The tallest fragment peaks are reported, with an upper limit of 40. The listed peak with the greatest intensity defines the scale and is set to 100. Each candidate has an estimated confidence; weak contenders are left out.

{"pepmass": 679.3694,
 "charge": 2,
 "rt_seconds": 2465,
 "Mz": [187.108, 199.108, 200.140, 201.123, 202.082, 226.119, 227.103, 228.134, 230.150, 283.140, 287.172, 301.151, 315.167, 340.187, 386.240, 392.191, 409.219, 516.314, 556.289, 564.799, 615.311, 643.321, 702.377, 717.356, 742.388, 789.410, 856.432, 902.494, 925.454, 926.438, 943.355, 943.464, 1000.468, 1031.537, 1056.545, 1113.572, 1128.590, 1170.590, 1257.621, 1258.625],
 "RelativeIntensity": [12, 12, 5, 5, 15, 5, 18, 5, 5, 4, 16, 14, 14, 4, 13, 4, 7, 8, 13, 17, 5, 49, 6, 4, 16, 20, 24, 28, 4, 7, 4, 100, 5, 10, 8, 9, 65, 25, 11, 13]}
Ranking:
  TKPELSADILDR: 0.99
PTMs: none | Calculated monoisotopic mass: 1356.7249 Da | Precursor error: -0.5 ppm | Matched intensity: 29% | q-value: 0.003 | Protein match: Cell shape-determining protein MreB (mreB-1, Q8KEY5) | Residues: 271-282 | Species: Chlorobaculum tepidum | Termini: one end was not made by the enzyme
Fragment annotation: b2 = 230.150 | int PEL = 340.187 | y4 = 516.314 | y10-NH3(2+) = 556.289 | y10(2+) = 564.799 | y6 = 702.377 | y7 = 789.410 | y8 = 902.494 | y9 = 1031.537 | y10 = 1128.590

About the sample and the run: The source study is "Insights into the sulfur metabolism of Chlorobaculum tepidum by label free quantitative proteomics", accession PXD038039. In terms of species, the sample is from Chlorobaculum tepidum TLS. Sample details: material: extracellular sulfur globules; time: 40 hours post incubation. Digestion was done with trypsin. Fragmentation technique: HCD.